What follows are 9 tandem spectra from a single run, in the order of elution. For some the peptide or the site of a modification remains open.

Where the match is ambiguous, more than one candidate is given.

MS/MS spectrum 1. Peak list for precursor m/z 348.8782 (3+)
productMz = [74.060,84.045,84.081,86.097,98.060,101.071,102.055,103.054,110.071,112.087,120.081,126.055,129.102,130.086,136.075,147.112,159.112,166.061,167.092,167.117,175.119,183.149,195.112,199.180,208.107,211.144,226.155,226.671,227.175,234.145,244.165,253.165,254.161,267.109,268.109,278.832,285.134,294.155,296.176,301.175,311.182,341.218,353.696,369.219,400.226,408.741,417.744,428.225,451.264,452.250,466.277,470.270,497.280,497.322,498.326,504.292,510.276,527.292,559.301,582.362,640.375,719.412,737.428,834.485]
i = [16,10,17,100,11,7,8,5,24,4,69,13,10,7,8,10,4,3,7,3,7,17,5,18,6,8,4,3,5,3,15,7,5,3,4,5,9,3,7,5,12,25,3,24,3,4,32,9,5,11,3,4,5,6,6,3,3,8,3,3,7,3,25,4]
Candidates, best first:
  IPPPLVH[+57.0215]SK, probability 0.90
Monoisotopic mass: 1043.6128 Da; Organism: Mus musculus; Measured neutral mass: 1043.613 Da
What each peak is: y1 +K 147.112 | y1++ 74.060 | y2 +S 234.145 | y3 +H[+57.0215] 428.225 | y4 +V 527.292 | y5 +L 640.375 | y6 +P 737.428 | y6++ 369.219 | y7 +P 834.485 | y7++ 417.744 | y7+++ 278.832 | y8+++ +P 311.182 | b2 +IP 211.144 | y1-H2O 129.102 | y1-NH3 130.086 | y6-H2O 719.412 | y7-H2O++ 408.741 | a2 183.149 | PP-CO internal 167.117 | PP internal 195.112 | VH[+57.0215] internal 294.155 | PLVH[+57.0215] internal 504.292 | immonium K-NH3 84.081 | immonium L/I 86.097 | immonium H 110.071

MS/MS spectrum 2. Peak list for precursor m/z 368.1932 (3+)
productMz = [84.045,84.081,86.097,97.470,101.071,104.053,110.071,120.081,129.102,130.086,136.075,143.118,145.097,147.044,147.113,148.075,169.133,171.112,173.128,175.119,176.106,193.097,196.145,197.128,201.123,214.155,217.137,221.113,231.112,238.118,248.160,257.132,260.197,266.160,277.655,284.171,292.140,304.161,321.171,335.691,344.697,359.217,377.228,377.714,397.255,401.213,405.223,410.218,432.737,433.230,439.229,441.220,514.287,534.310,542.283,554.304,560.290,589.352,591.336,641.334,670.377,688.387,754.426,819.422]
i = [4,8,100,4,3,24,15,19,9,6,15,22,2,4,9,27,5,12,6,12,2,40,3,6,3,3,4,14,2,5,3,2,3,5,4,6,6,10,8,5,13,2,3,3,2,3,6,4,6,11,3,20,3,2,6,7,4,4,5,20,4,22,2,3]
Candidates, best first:
  SNFLHSLER, probability 0.30
Measured neutral mass: 1101.558 Da
What each peak is: y1 +R 175.119 | y2 +E 304.161 | y5 +HSL 641.334 | y5++ 321.171 | y6 +L 754.426 | y6++ 377.714 | immonium E-H2O 84.045 | immonium L/I 86.097 | immonium H 110.071 | immonium F 120.081

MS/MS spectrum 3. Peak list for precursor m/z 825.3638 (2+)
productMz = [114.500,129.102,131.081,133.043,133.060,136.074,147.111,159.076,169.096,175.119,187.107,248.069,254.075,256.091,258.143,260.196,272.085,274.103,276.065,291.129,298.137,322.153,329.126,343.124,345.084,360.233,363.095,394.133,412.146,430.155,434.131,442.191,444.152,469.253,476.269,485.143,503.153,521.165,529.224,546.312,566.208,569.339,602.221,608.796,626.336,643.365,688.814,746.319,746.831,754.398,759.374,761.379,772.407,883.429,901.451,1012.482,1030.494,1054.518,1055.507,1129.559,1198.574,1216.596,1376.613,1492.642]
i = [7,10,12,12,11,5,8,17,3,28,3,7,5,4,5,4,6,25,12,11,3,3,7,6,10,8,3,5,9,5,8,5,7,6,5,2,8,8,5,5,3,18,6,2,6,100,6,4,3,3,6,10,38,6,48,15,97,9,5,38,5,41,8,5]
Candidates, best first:
  SADC[+57.0215]SVEEEPWK[+57.0215]R, probability 0.90
Monoisotopic mass: 1648.7151 Da; Organism: Mus musculus; Measured neutral mass: 1648.713 Da
What each peak is: y1 +R 175.119 | y2 +K[+57.0215] 360.233 | y3 +W 546.312 | y4 +P 643.365 | y5 +E 772.407 | y6 +E 901.451 | y7 +E 1030.494 | y8 +V 1129.559 | y9 +S 1216.596 | y9++ 608.796 | y10 +C[+57.0215] 1376.613 | y10++ 688.814 | y11++ +D 746.319 | b2 +SA 159.076 | b3 +D 274.103 | b4 +C[+57.0215] 434.131 | b5 +S 521.165 | y4-NH3 626.336 | y5-H2O 754.398 | y6-H2O 883.429 | y7-H2O 1012.482 | y9-H2O 1198.574 | b3-H2O 256.091 | b5-H2O 503.153 | b6-H2O 602.221 | a2 131.081 | SV-H2O internal 169.096 | SV internal 187.107 | C[+57.0215]S internal 248.069 | DC[+57.0215] internal 276.065 | DC[+57.0215]S-H2O internal 345.084 | DC[+57.0215]S internal 363.095 | PWK[+57.0215] internal 469.253 | immonium C(cam) 133.043

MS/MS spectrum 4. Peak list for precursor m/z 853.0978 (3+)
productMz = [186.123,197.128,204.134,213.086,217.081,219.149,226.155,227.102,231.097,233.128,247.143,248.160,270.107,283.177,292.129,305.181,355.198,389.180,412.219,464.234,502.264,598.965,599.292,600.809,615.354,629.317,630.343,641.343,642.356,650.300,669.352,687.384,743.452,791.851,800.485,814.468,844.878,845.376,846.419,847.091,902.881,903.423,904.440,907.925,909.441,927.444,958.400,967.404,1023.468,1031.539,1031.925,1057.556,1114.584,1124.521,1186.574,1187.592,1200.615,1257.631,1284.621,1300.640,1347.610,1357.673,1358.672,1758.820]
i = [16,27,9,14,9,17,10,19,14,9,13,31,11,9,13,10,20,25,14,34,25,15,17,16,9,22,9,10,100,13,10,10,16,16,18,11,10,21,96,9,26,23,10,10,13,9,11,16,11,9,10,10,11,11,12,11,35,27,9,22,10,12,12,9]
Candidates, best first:
  K[+57.0215]PYQLIAQDNEPEKPVADSETK, probability 0.25
  KPYQLIAQDNEPEK[+57.0215]PVADSETK, probability 0.05
Measured neutral mass: 2556.272 Da
What each peak is for the first candidate: y2 +TK 248.160 | y4 +SE 464.234 | y6 +AD 650.300 | y8 +PV 846.419 | y11 +PEK 1200.615 | y11++ 600.809 | y21++ 1186.574 | b2 +K[+57.0215]P 283.177 | b5 +YQL 687.384 | b9 1114.584 | b11 +NE 1357.673 | y17-NH3++ 927.444 | parent-H2O+++ 847.091 | PEK internal 355.198 | PYQ internal 389.180 | PYQL internal 502.264 | PYQLI internal 615.354 | b11 13C 1358.672

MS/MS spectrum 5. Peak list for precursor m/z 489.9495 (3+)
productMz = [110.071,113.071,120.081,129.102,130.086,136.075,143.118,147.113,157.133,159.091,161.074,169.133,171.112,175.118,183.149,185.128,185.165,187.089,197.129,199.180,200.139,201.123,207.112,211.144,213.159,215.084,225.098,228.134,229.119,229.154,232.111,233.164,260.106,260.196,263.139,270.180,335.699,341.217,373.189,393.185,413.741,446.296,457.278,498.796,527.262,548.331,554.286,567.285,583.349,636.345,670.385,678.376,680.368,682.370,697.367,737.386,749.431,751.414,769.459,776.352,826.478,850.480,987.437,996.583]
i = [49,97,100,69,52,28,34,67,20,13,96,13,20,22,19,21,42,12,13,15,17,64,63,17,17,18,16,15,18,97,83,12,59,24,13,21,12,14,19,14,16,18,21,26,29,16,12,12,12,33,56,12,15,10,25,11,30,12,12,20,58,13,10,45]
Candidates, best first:
  [+57.0215]-MALVGLGVSHSVLK, probability 0.65
  M[+57.0215]ALVGLGVSHSVLK, probability 0.05
Measured neutral mass: 1466.827 Da
What each peak is for the first candidate: y1 +K 147.113 | y2 +L 260.196 | y4 +SV 446.296 | y5 +H 583.349 | y6 +S 670.385 | y6++ 335.699 | y7 +V 769.459 | y8 +G 826.478 | y8++ 413.741 | y10 +GL 996.583 | y10++ 498.796 | y11++ +V 548.331 | b2 +[+57.0215]-MA 260.106 | b3 +L 373.189 | y1-H2O 129.102 | y1-NH3 130.086 | a1 161.074 | a2 232.111 | GLG internal 228.134 | LVG internal 270.180 | ALVG internal 341.217 | immonium H 110.071

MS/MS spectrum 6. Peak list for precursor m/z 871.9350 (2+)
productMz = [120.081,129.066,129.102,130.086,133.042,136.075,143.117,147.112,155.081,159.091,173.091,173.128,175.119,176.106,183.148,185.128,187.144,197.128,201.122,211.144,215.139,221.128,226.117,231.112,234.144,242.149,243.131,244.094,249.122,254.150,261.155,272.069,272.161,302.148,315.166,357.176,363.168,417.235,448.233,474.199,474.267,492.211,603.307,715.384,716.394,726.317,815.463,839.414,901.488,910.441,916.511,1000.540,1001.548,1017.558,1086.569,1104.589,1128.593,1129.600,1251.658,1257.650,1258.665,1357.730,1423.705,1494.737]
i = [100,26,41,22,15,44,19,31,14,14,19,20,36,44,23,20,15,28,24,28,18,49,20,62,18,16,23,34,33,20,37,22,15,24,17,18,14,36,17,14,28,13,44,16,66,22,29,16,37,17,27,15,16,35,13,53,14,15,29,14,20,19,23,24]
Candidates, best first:
  FTAGDFSTTVIQ[+0.9840]NVNK, probability 0.98
Monoisotopic mass: 1741.8523 Da; Organism: Mus musculus; Measured neutral mass: 1741.855 Da
What each peak is: y1 +K 147.112 | y2 +N 261.155 | y4 +NV 474.267 | y5 +Q[+0.9840] 603.307 | y6 +I 716.394 | y7 +V 815.463 | y8 +T 916.511 | y9 +T 1017.558 | y10 +S 1104.589 | y11 +F 1251.658 | y13 +GD 1423.705 | y14 +A 1494.737 | b2 +FT 249.122 | b5 +AGD 492.211 | b7 +FS 726.317 | y1-H2O 129.102 | y1-NH3 130.086 | y9-NH3 1000.540 | y10-H2O 1086.569 | b2-H2O 231.112 | b3-H2O 302.148 | b5-H2O 474.199 | a2 221.128 | AG internal 129.066 | TA-H2O internal 155.081 | TA internal 173.091 | TV-CO internal 173.128 | TV internal 201.122 | IQ[+0.9840]-CO internal 215.139 | IQ[+0.9840] internal 243.131 | Q[+0.9840]N internal 244.094 | IQ[+0.9840]N internal 357.176 | immonium F 120.081 | y9-NH3 13C 1001.548

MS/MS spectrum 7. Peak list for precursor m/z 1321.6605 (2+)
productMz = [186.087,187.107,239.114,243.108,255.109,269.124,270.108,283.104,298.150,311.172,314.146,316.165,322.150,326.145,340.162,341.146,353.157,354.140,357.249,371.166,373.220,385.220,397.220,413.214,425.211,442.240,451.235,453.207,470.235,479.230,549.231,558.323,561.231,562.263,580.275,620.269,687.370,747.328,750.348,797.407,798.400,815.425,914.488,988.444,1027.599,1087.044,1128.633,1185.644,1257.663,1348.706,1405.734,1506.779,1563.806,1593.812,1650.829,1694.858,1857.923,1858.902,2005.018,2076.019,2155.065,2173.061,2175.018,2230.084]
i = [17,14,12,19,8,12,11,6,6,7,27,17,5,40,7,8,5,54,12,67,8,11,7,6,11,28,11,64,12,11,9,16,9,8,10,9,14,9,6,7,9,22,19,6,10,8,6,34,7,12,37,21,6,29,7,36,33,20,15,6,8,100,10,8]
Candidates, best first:
  [+57.0215]-AGGAGVPAFYTSTGYGTLVQEGGSPIK, probability 0.60
Measured neutral mass: 2641.306 Da
What each peak is: y3 +PIK 357.249 | y6 +GGS 558.323 | y7 +E 687.370 | y8 +Q 815.425 | y9 +V 914.488 | y11 +TL 1128.633 | y12 +G 1185.644 | y13 +Y 1348.706 | y14 +G 1405.734 | y15 +T 1506.779 | y16 +S 1593.812 | y16++ 797.407 | y17 +T 1694.858 | y18 +Y 1857.923 | y20 +AF 2076.019 | y21 +P 2173.061 | y21++ 1087.044 | b2 +[+57.0215]-AG 186.087 | b3 +G 243.108 | b4 +A 314.146 | b5 +G 371.166 | b6 +V 470.235 | y8-NH3 798.400 | y21-H2O 2155.065 | b5-H2O 353.157 | a6 442.240 | PAF internal 316.165 | PAFY internal 479.230 | PAFYT internal 580.275

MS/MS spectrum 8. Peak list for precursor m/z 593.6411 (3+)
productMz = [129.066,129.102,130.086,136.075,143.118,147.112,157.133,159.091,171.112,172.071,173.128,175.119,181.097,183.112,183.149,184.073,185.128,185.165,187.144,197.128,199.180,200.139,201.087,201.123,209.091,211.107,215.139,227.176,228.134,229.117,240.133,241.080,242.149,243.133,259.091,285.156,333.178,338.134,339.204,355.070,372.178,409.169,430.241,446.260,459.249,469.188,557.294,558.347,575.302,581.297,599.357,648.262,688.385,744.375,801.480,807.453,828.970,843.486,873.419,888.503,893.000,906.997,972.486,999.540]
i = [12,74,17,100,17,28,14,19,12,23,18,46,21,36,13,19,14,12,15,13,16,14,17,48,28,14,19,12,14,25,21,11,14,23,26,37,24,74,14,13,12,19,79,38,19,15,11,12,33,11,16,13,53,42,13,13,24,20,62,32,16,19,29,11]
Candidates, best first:
  QVEELYQ[+0.9840]SLLELGEK, probability 0.65
  QVEELYQSLLELGEK as its M+1 isotope, probability 0.15
  Q[+0.9840]VEELYQSLLELGEK, probability 0.15
Organism: Mus musculus; Measured neutral mass: 1777.901 Da
What each peak is for the first candidate: y1 +K 147.112 | y3 +GE 333.178 | y4 +L 446.260 | y5 +E 575.302 | y6 +L 688.385 | y8 +SL 888.503 | b2 +QV 228.134 | y1-H2O 129.102 | y1-NH3 130.086 | y5-H2O 557.294 | y9-H2O 999.540 | b2-NH3 211.107 | b4-NH3 469.188 | b5-H2O 581.297 | a2 200.139 | EEL internal 372.178 | immonium Y 136.075

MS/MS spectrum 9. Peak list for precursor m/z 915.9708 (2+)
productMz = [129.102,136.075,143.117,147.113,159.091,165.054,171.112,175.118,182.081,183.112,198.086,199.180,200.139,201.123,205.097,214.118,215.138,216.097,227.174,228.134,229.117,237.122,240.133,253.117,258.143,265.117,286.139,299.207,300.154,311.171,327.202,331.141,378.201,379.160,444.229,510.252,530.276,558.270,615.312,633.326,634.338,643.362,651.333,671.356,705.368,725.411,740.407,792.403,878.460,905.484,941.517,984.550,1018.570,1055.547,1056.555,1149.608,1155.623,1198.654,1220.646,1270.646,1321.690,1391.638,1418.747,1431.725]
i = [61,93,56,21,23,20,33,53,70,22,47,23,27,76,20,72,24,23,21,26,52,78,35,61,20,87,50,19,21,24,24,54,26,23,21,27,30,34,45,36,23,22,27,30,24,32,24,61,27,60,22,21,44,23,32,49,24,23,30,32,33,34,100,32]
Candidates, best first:
  TYITTALGGIC[+57.0215]GIIGSAY, probability 0.90
Monoisotopic mass: 1829.9233 Da; Organism: Mus musculus; Measured neutral mass: 1829.927 Da
What each peak is: y1 +Y 182.081 | y2 +A 253.117 | y5 +IGS 510.252 | b2 +TY 265.117 | b3 +I 378.201 | b6 +TTA 651.333 | b9 +LGG 878.460 | y4-H2O 379.160 | b6-H2O 633.326 | a2 237.122 | GSA-H2O internal 198.086 | GSA internal 216.097 | LGG internal 228.134 | IGS-H2O internal 240.133 | IGS internal 258.143 | GIC[+57.0215] internal 331.141 | IC[+57.0215]GI internal 444.229 | immonium Y 136.075

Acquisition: The sample analysed here came from Mus musculus. The peptides come from proteins digested with trypsin. Mass spectrometer Q Exactive Plus, fragmentation HCD.